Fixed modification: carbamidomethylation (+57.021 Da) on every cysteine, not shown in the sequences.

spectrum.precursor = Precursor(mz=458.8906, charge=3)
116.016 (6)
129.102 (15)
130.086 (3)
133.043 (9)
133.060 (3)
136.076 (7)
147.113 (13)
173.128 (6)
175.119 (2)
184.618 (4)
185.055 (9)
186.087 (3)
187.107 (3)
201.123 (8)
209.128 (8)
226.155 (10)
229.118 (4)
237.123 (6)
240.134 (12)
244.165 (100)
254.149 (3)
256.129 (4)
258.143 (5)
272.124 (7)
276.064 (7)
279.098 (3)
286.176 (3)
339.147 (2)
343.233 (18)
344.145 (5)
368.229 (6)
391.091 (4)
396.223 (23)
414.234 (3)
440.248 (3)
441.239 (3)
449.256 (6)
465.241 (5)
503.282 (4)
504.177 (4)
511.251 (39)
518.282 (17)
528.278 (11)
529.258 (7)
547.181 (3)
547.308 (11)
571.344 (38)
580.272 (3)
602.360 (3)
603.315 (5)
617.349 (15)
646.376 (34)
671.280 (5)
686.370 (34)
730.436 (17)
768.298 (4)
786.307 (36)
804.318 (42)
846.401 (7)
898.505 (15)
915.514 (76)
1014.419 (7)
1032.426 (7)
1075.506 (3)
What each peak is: 244.165 is y2 | 804.318 is b7 | 511.251 is b5-H2O | 571.344 is y5 | 786.307 is b7-H2O | 686.370 is y6 | 396.223 is b4-H2O | 343.233 is y3 | 129.102 is y1-H2O | 147.113 is y1 | 240.134 is b2-H2O | 226.155 is y2-H2O | 133.043 is imm. C(cam) | 201.123 is int. DI-CO | 846.401 is y7 | 276.064 is int. DC | 1014.419 is b9-H2O | 272.124 is int. GVD | 529.258 is b5 | 1032.426 is b9 | 671.280 is b6-H2O | 344.145 is int. DID | 258.143 is b2 | 391.091 is int. DCD | 256.129 is b5-H2O^2+ | 229.118 is int. DI | 504.177 is int. DCDI | 130.086 is y1-NH3 | 440.248 is y4-H2O | 414.234 is b4 | 286.176 is y5^2+
Best match: EKGVDCDIDVPK 99%
PTMs: only the fixed ones
Molecular formula: C57H95N15O22S
Calculated mass: 1373.6497 Da
Mass error: +0.2 ppm
Backbone bonds with an ion: 8 of 11
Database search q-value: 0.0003
From protein: Tyrosine-protein phosphatase non-receptor type 11 (Ptpn11, P35235)
Species: Mus musculus

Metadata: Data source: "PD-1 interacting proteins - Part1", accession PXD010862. The sample material stems from Mus musculus. Experimental condition: material: CD4+ effector T cells; extract: Strep-Tactin affinity purification of PD-1 complexes. The proteins underwent trypsin digestion. Acquired on Orbitrap Fusion Lumos. Multiply charged fragments may be listed at their singly charged m/z, since the data were charge-deconvoluted.